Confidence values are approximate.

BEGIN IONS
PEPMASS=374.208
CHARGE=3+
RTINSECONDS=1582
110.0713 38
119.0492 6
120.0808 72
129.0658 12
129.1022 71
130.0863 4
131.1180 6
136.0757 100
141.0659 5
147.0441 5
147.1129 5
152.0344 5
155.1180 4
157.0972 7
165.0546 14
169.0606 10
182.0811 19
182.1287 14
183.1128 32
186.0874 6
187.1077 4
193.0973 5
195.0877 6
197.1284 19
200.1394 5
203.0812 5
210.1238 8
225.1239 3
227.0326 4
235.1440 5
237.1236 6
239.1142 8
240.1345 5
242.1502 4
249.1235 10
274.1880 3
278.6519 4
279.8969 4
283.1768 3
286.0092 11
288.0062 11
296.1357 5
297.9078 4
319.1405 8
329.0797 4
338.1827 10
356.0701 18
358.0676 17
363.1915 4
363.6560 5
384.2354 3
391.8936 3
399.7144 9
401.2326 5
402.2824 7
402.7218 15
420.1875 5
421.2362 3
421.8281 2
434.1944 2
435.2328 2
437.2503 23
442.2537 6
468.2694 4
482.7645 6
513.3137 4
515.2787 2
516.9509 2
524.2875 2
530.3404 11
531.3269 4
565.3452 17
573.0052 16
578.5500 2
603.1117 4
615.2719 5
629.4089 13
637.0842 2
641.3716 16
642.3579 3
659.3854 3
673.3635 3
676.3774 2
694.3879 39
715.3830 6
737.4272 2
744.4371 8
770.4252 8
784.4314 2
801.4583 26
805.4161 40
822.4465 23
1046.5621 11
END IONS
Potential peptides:
1. GQIQEKVRY (confidence 99%)
Backbone bonds with an ion: 7 of 8
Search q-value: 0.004
Protein's organism: Homo sapiens
Order taken from the database: G1-Q2
What each peak is:
Y immonium 136.0757
y6-NH3 805.4161
y5 694.3879
y3 437.2503
y6 822.4465
y1 182.0811
y4 565.3452
y6-H2O^2+ 402.7218
y8-NH3 1046.5621
b2-NH3 169.0606
y2 338.1827
b2 186.0874
int. EKVR 513.3137
y7^2+ 468.2694
y4^2+ 283.1768
y5-H2O 676.3774

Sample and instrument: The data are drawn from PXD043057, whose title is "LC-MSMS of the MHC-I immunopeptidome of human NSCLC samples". In terms of species, the sample is from Homo sapiens. The sample: material: lung tumor tissue; clinical group: non-small cell lung carcinoma; extract: MHC class I immunoprecipitation (W6/32), eluted peptides. No protease step here; the peptides were measured undigested. Tandem mass spectra were obtained on orbitrap.